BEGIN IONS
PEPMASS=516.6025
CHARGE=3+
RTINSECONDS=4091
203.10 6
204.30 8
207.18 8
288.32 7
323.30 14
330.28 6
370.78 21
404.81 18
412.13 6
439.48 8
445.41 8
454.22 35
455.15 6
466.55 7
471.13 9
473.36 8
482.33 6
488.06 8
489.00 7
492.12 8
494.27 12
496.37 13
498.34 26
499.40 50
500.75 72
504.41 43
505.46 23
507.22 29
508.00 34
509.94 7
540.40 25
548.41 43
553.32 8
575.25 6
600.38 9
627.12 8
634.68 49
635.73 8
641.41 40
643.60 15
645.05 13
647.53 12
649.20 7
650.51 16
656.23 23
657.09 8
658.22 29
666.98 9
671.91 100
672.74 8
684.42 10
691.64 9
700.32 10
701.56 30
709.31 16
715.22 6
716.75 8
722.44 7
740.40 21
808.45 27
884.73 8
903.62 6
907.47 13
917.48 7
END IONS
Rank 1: HLALLPYVTDM[+15.9949]MK, leaning or HLALLPYVTDMM[+15.9949]K, doubtful
The doubt is over which residue is modified.
Protein: Small ribosomal subunit protein bS18 (rpsR, Q8A5S6)
Protein positions: 78-90
Precursor neutral mass: 1546.786 Da
Peak identities, assuming the first:
500.75 y8^2
548.41 b5
641.41 y5
454.22 b8^2
701.56 b12^2
808.45 b7
540.40 y4
740.40 y6
370.78 y6^2
404.81 b7^2
323.30 b6^2
907.47 b8
445.41 b8-H2O^2
627.12 b11-H2O^2
553.32 b10-H2O^2
722.44 y6-H2O
903.62 y7

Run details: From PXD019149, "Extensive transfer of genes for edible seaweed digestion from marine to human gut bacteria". The sample material stems from Bacteroides thetaiotaomicron. Conditions of this sample: strain: 3731. The proteins underwent trypsin digestion. MS/MS on LTQ Orbitrap Classic, fragmentation by CID. Fragments were measured at unit resolution, so match them within 0.5 m/z.